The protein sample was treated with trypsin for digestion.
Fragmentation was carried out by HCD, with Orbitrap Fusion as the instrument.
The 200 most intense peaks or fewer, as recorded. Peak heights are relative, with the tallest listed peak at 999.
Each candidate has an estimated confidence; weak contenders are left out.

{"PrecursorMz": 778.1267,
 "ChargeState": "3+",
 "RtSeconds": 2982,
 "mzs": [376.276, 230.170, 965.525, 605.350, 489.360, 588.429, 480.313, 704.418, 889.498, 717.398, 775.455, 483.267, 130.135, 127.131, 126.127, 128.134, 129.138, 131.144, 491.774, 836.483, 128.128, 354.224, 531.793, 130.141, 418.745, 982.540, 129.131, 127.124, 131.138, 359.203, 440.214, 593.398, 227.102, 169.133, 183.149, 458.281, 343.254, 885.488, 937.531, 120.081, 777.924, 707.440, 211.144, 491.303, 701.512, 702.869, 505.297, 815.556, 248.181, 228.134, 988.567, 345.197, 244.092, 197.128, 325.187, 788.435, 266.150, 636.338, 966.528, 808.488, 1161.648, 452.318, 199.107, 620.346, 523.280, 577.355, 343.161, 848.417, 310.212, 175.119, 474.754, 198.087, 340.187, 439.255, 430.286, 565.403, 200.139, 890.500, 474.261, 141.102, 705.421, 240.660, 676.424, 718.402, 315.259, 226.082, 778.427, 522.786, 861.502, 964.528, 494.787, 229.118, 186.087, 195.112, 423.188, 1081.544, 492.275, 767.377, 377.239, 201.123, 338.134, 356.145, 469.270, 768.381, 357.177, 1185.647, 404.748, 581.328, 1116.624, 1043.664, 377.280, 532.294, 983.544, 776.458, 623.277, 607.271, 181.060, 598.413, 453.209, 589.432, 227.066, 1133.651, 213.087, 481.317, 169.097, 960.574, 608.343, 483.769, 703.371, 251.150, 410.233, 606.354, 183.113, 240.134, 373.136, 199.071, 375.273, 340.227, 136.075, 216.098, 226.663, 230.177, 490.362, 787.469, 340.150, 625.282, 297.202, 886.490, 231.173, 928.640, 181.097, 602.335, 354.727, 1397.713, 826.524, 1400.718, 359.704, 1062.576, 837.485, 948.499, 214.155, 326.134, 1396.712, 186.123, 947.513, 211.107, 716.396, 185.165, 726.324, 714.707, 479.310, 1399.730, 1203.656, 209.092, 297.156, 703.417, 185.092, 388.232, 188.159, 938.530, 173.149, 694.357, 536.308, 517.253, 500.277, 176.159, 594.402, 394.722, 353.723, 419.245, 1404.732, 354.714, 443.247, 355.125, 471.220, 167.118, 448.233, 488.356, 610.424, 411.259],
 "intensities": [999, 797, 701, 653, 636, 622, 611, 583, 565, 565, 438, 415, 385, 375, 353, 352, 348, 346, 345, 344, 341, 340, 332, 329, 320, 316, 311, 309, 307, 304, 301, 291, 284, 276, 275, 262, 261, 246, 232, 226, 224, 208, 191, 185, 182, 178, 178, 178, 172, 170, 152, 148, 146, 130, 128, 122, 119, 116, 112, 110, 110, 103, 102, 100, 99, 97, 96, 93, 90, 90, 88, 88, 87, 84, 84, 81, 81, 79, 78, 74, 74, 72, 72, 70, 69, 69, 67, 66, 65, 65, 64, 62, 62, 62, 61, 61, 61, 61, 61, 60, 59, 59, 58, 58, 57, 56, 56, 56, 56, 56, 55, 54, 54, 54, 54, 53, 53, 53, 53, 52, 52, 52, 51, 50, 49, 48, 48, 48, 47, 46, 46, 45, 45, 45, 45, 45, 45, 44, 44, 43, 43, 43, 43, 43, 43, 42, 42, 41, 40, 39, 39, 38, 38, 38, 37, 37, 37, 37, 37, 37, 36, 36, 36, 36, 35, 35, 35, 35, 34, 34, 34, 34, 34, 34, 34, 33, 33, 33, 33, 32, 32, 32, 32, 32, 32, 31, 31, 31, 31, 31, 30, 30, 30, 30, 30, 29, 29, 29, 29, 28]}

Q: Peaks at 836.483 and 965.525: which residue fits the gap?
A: Delta = 129.042; match: glutamate (E) (residue mass 129.043).

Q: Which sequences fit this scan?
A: {"(+229.16)-LHLNEEPVQDLNIVLK(+229.16)": 0.99}

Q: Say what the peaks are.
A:
m/z 126.127: reporter ion
m/z 127.124: reporter ion
m/z 127.131: reporter ion
m/z 128.128: reporter ion
m/z 128.134: reporter ion
m/z 129.131: reporter ion
m/z 129.138: reporter ion
m/z 130.135: reporter ion
m/z 130.141: reporter ion
m/z 131.138: reporter ion
m/z 131.144: reporter ion
m/z 169.133: internal PV-CO
m/z 197.128: internal PV
m/z 199.107: internal EP-CO
m/z 200.139: internal LN-CO
m/z 201.123: internal DL-CO
m/z 209.092: internal EP-H2O
m/z 216.098: internal NE-CO
m/z 226.082: internal NE-H2O
m/z 227.102: internal EP
m/z 228.134: internal LN
m/z 229.118: internal DL
m/z 230.170: tag ion
m/z 231.173: tag ion isotope
m/z 240.660: b2 2+
m/z 244.092: internal NE
m/z 251.150: internal HL
m/z 297.202: b3 2+
m/z 315.259: a1
m/z 325.187: internal PVQ
m/z 338.134: internal EEP-H2O
m/z 343.161: internal VQD
m/z 343.254: b1
m/z 354.224: b4 2+
m/z 354.727: b4 2+ isotope
m/z 355.125: internal NEE-H2O
m/z 356.145: internal EEP
m/z 357.177: internal LNE
m/z 373.136: internal NEE
m/z 376.276: y1
m/z 377.280: y1 isotope
m/z 410.233: b5-NH3 2+
m/z 418.745: b5 2+
m/z 419.245: b5 2+ isotope
m/z 440.214: internal PVQD
m/z 452.318: a2
m/z 471.220: internal QDLN
m/z 474.261: b6-H2O 2+
m/z 474.754: b6-NH3 2+
m/z 480.313: b2
m/z 481.317: b2 isotope
m/z 483.267: b6 2+
m/z 483.769: b6 2+ isotope
m/z 489.360: y2
m/z 490.362: y2 isotope
m/z 522.786: b7-H2O 2+
m/z 523.280: b7-NH3 2+
m/z 531.793: b7 2+
m/z 532.294: b7 2+ isotope
m/z 565.403: a3
m/z 577.355: y8-H2O 2+
m/z 581.328: b8 2+
m/z 588.429: y3
m/z 589.432: y3 isotope
m/z 593.398: b3
m/z 594.402: b3 isotope
m/z 694.357: b10-NH3 2+
m/z 701.512: y4
m/z 702.869: b10 2+
m/z 703.371: b10 2+ isotope
m/z 707.440: b4
m/z 808.488: a5
m/z 815.556: y5
m/z 836.483: b5
m/z 837.485: b5 isotope
m/z 928.640: y6
m/z 937.531: a6
m/z 938.530: a6 isotope
m/z 947.513: b6-H2O
m/z 948.499: b6-NH3
m/z 965.525: b6
m/z 966.528: b6 isotope
m/z 1043.664: y7
m/z 1062.576: b7
m/z 1133.651: a8
m/z 1161.648: b8
m/z 1404.732: b10
Apparently also in the isolation window: (+229.16)-DLFVANVQSFPPAPEDK(+229.16) (3+, m/z 778.09): b2 458.281, y2 491.303, b3 605.350, y3 620.346, b4 704.418, y4 717.398, b5 775.455, y5 788.435, y6 885.488, b6 889.498, y7 982.540, b7 988.567, b8 1116.624, b9 1203.656